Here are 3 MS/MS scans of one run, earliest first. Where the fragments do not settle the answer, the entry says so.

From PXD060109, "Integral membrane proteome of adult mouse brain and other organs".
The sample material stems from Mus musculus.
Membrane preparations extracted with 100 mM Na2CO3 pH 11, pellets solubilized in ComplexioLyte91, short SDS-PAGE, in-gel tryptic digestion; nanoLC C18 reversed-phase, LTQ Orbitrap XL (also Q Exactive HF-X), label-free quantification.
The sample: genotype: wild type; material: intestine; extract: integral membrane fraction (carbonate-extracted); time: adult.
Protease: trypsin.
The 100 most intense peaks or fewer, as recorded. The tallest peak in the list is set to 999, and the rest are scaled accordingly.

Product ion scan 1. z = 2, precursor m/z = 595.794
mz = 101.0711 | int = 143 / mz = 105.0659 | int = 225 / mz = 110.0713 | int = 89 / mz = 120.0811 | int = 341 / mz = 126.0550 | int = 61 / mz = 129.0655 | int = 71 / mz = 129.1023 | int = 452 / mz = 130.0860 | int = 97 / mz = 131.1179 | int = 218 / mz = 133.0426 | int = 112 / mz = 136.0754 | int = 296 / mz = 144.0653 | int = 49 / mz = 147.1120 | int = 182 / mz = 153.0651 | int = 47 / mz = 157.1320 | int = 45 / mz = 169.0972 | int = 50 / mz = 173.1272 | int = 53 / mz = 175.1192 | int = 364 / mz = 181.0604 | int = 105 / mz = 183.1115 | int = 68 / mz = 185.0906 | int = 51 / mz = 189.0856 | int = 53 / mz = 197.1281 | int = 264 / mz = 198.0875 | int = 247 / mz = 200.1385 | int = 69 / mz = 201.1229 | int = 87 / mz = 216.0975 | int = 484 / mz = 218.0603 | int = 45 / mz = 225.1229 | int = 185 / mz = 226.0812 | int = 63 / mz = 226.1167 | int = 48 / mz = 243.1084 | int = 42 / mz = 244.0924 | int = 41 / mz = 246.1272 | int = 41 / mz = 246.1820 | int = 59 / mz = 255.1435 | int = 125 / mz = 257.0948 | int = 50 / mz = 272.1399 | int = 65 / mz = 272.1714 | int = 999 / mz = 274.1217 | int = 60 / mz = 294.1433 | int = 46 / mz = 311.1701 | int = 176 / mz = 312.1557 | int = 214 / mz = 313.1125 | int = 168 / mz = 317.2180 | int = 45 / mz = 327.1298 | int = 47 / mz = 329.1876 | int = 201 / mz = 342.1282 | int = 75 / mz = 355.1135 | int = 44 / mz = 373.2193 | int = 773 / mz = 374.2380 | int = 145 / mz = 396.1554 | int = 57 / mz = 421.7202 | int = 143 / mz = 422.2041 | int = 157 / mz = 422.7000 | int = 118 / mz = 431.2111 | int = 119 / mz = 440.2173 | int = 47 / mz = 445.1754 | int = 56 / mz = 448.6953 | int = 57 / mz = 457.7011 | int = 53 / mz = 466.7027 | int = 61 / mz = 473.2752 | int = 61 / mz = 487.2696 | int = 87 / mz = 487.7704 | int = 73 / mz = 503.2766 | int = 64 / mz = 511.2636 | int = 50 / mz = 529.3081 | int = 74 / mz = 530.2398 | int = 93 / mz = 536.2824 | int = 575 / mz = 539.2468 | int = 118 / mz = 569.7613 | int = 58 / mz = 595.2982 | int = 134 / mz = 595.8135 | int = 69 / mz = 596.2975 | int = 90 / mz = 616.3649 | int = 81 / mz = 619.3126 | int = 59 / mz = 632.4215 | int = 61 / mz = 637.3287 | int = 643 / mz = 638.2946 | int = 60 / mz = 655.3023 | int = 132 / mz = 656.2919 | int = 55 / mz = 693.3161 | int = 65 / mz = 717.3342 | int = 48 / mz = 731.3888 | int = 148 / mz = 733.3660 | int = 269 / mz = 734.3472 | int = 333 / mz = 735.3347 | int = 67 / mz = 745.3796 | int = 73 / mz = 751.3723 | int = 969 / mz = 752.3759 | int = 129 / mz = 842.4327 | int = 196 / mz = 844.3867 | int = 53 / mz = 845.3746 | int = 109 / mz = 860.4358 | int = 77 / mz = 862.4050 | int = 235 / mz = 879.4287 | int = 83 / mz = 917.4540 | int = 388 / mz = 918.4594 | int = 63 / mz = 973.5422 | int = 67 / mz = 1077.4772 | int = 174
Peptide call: QLSQ[Ammonia-loss]NTYTPR
Match probability: 0.65
Competing matches: Q[Ammonia-loss]LSQNTYTPR, 0.10
The doubt is over which residue is modified.
Peak annotations (best match):
101.07 a1
136.08 imm(Y)
173.13 int LS-28
175.12 y1
183.11 int LS-18
198.09 int Q[Ammonia-loss]N-28
201.12 int LS
216.10 int NT
225.12 b2-17
226.08 int Q[Ammonia-loss]N
255.14 y2-17
272.17 y2
311.17 b3-18
312.16 b3-17
313.11 int SQ[Ammonia-loss]N
327.13 int Q[Ammonia-loss]NT
373.22 y3
422.20 b4-18
422.70 y7-18^2
440.22 b4
536.28 y4
637.33 y5
655.30 b6
733.37 y6-18
734.35 y6-17
751.37 y6
752.38 y6 13C
844.39 y7-18
845.37 y7-17
862.41 y7

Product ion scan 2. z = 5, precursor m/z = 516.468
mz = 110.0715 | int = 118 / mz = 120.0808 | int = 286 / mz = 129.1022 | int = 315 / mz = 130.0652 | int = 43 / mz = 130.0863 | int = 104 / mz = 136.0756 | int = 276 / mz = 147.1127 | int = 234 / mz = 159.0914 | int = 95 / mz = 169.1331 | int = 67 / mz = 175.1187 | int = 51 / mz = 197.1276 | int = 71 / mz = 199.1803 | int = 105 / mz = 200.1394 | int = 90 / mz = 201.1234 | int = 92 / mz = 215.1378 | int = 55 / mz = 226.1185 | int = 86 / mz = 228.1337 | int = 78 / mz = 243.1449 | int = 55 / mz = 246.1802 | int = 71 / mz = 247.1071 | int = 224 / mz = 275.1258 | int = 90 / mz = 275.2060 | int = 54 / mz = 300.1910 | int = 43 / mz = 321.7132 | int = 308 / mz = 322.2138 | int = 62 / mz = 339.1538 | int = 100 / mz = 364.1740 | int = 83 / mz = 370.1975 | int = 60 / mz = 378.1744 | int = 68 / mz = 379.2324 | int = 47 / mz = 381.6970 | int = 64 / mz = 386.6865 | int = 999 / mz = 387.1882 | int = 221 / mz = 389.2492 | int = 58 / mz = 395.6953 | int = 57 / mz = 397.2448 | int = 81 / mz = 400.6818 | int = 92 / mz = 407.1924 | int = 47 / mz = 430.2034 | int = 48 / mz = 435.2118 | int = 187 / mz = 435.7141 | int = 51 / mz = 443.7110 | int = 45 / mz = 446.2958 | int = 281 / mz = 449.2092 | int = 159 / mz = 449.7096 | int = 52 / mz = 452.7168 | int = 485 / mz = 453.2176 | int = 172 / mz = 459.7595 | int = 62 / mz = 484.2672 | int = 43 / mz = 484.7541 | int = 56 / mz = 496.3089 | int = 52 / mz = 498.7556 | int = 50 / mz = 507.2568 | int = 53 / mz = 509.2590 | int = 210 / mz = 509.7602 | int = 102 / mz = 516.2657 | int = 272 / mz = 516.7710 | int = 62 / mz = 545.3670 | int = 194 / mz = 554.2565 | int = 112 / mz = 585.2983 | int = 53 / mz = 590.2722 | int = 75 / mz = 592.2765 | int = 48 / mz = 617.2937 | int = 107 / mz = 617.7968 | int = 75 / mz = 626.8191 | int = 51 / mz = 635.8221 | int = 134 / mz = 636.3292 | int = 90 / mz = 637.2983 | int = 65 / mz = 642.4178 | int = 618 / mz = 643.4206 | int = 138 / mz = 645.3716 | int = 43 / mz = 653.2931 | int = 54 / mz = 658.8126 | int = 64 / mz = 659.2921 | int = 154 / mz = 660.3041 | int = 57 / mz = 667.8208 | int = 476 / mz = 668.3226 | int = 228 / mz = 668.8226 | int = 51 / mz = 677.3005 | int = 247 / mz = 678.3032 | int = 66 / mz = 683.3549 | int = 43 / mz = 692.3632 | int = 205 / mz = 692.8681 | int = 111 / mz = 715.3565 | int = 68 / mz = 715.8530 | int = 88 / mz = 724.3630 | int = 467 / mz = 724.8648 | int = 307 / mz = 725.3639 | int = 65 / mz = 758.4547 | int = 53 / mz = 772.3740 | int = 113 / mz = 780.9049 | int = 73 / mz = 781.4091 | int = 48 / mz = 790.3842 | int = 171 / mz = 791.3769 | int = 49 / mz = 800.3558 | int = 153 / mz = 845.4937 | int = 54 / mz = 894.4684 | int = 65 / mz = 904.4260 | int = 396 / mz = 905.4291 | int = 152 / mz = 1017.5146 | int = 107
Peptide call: HHLSDSLNLIITSDHGM[Oxidation]TTVNKK as its M+1 isotope
Match probability: 0.98
Peak annotations:
110.07 imm(H)
129.10 y1-18
130.09 y1-17
147.11 y1
197.13 y5^3
200.14 int LN-28
201.12 int LS
215.14 int IT
228.13 int LN
243.14 int NK
275.13 b2
275.21 y2
339.15 b6^2
370.20 b3-18
386.69 b7-18^2
387.19 b7-18^2 13C
389.25 y3
395.70 b7^2
443.71 b8-18^2
449.21 int M[Oxidation]TTV
452.72 b8^2
453.22 b8^2 13C
509.26 b9^2
509.76 b9^2 13C
516.27 prec^5
585.30 y11-64^2
590.27 b5
617.29 y11^2
617.80 y11^2 13C
635.82 y12-64^2
636.33 y12-64^2 13C
658.81 y12-18^2
659.29 b6-18
667.82 y12^2
668.32 y12^2 13C
668.82 y12^2 13C2
677.30 b6
678.30 b6 13C
692.36 y13-64^2
692.87 y13-64^2 13C
715.36 y13-18^2
715.85 y13-17^2
724.36 y13^2
724.86 y13^2 13C
725.36 y13^2 13C2
772.37 b7-18
780.90 y14^2
781.41 y14^2 13C
790.38 b7
894.47 y8
904.43 b8
905.43 b8 13C
1017.51 b9

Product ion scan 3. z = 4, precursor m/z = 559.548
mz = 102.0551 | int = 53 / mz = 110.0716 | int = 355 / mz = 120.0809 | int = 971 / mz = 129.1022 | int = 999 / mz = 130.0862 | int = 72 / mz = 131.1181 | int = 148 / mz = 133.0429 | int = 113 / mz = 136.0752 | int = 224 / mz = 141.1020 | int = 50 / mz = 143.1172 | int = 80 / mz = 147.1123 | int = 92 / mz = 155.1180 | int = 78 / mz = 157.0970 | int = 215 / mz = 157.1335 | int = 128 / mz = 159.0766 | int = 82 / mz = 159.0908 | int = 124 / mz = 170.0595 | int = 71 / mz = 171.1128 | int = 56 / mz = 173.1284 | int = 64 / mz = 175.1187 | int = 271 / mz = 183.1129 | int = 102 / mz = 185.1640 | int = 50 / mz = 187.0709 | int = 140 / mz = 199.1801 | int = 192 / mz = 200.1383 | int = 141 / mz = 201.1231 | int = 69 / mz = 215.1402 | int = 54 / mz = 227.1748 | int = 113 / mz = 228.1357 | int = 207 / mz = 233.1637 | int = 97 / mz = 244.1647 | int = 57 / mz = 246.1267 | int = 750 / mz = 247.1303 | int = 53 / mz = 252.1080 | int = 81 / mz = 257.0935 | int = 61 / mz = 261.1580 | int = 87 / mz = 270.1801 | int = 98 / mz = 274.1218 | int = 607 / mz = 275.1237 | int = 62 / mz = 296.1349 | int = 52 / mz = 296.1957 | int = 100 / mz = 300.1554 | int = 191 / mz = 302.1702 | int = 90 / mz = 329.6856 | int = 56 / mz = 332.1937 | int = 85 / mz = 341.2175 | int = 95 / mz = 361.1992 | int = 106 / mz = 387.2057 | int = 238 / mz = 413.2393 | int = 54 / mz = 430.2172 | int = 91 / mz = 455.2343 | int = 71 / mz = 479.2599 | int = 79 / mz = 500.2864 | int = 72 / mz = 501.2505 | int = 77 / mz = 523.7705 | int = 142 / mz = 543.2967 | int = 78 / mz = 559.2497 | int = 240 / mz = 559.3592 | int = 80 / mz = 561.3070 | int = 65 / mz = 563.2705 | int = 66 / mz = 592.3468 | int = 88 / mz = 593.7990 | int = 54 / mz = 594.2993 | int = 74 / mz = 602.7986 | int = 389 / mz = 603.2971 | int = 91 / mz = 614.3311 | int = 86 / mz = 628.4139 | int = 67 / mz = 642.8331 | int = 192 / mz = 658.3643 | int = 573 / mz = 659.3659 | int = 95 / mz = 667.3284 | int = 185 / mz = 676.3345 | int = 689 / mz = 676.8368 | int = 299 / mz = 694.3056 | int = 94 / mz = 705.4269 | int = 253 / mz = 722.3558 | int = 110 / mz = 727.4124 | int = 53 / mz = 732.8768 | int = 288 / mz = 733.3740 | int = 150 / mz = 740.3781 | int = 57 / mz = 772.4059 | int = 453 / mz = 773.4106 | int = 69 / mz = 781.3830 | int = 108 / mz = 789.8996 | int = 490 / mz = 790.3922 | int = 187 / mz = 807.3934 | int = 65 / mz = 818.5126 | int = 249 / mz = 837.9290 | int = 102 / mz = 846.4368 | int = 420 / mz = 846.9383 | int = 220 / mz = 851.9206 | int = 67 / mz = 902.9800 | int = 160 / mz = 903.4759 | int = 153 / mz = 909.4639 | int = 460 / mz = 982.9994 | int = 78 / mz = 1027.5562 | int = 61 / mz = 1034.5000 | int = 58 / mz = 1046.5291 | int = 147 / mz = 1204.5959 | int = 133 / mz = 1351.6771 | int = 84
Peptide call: GVIC[Carbamidomethyl]IINIFGTHHNPTVWR as its M+1 isotope
Match probability: 0.99
Peak annotations:
110.07 imm(H)
120.08 imm(F)
129.10 a2
133.04 imm(C(cam))
157.10 b2
159.08 int GT
159.09 imm(W)
173.13 int TV-28
175.12 y1
183.11 int TV-18
199.18 int II-28
200.14 int IN-28
201.12 int TV
227.17 int II
228.14 int IN
233.16 int IF-28
246.13 int IC[Carbamidomethyl]-28
247.13 int HH-28
252.11 int HN
261.16 int IF
270.18 b3
274.12 int IC[Carbamidomethyl]
275.12 int HH
296.13 int GTH
329.69 y5^2
341.22 int IIN
361.20 y2
387.21 int IC[Carbamidomethyl]I
430.22 b4
455.23 y7^2
500.29 int IC[Carbamidomethyl]II
501.25 int C[Carbamidomethyl]IIN
523.77 y8^2
543.30 b5
561.31 y4
593.80 y10-18^2
594.30 y10-17^2
602.80 y10^2
603.30 y10^2 13C
658.36 y5
659.37 y5 13C
667.33 y11-18^2
676.33 y11^2
676.84 y11^2 13C
732.88 y12^2
733.37 y12^2 13C
772.41 y6
773.41 y6 13C
781.38 y13-17^2
789.90 y13^2
837.93 y14-17^2
846.44 y14^2
846.94 y14^2 13C
902.98 y15^2
903.48 y15^2 13C
909.46 y7
983.00 y16^2
1046.53 y8
1204.60 y10
1351.68 y11